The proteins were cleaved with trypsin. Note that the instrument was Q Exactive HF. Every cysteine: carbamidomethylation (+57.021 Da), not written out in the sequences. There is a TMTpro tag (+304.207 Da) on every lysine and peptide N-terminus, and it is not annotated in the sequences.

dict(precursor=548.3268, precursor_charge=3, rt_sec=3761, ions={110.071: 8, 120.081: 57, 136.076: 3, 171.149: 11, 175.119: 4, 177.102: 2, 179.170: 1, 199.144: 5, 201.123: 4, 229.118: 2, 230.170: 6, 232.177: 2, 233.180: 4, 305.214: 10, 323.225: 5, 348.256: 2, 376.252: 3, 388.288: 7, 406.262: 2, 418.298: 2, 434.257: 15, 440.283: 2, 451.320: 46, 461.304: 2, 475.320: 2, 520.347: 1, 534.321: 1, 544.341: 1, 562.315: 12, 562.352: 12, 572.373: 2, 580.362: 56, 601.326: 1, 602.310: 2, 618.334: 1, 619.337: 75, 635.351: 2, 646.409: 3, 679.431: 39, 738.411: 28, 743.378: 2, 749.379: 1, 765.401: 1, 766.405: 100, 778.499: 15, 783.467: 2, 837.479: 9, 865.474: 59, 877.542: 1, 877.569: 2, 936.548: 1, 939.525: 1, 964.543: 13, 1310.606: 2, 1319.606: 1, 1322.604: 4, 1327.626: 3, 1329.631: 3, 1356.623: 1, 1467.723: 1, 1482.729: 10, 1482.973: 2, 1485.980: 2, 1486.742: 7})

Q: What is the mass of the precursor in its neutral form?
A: In daltons, 1641.959, from (m/z − 1.00728) × 3.

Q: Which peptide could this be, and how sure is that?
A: EQGFVVVEK
Confidence: very strong

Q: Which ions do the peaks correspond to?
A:
451.320 y1
580.362 y2
679.431 y3
778.499 y4
877.569 y5
434.257 b1
562.315 b2
619.337 b3
766.405 b4
865.474 b5
964.543 b6
562.352 y2-H2O
601.326 b3-H2O
602.310 b3-NH3
749.379 b4-NH3
406.262 a1
534.321 a2
738.411 a4
837.479 a5
936.548 a6
171.149 internal-VV-CO
199.144 internal-VV
201.123 internal-VE-CO
229.118 internal-VE
120.081 F immonium
305.214 intact tag